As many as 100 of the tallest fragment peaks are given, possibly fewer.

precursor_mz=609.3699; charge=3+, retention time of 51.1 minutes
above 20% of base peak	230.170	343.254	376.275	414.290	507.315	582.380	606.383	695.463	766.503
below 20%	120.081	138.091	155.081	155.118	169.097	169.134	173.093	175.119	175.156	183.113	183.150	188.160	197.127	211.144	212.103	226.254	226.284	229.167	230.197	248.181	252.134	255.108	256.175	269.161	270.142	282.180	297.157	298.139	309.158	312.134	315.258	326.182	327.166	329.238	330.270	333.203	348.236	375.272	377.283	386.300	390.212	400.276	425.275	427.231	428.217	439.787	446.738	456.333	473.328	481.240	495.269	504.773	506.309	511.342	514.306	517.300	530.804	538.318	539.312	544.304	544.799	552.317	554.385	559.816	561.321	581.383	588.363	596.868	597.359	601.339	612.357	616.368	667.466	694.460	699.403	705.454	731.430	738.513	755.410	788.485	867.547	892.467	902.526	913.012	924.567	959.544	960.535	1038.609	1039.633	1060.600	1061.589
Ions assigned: 155.081 = int. AT-H2O; 155.118 = int. T[Dehydrated]V-CO; 169.097 = int. AP; 173.093 = int. AT; 183.113 = int. T[Dehydrated]V; 230.170 = intact tag; 255.108 = int. GNT[Dehydrated]; 282.180 = int. PAL; 297.157 = int. NT[Dehydrated]V; 315.258 = a(1); 343.254 = b(1); 376.275 = y(1); 386.300 = a(2); 414.290 = b(2); 507.315 = y(2); 511.342 = b(3); 530.804 = y(8)^2; 554.385 = a(4); 582.380 = b(4); 606.383 = y(3); 667.466 = a(5); 695.463 = b(5); 705.454 = y(4); 766.503 = b(6); 788.485 = y(5); 867.547 = b(7); 902.526 = y(6); 924.567 = b(8); 959.544 = y(7); 1038.609 = b(9); 1060.600 = y(8)
Leading candidate: [TMT6plex]-LAPALATGNT[Dehydrated]VVMK[TMT6plex] (0.90)
Modifications: a TMT 6/10/11-plex tag on the N-terminus, dehydration on T10 and a TMT 6/10/11-plex tag on K14; Chemical formula: C77[13C]8H146N18[15N]2O21S; Monoisotopic mass: 1825.0901 Da; Bond coverage: 13 of 13; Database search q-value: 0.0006; Protein: Aldehyde dehydrogenase X, mitochondrial (ALDH1B1, P30837); Protein's organism: Homo sapiens; Neutral mass: 1825.088 Da

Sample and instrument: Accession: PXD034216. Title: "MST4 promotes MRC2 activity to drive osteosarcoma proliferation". The sample was prepared from Homo sapiens. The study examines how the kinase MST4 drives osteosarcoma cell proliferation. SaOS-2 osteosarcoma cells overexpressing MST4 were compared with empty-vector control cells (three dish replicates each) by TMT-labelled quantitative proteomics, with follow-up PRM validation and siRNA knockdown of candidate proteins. Conditions of this sample: strain: SaOS-2; material: osteosarcoma cells; tmt mix: MST4 overexpression and empty vector control, three replicates each. The digesting enzyme was trypsin. Acquired on Orbitrap Fusion with HCD.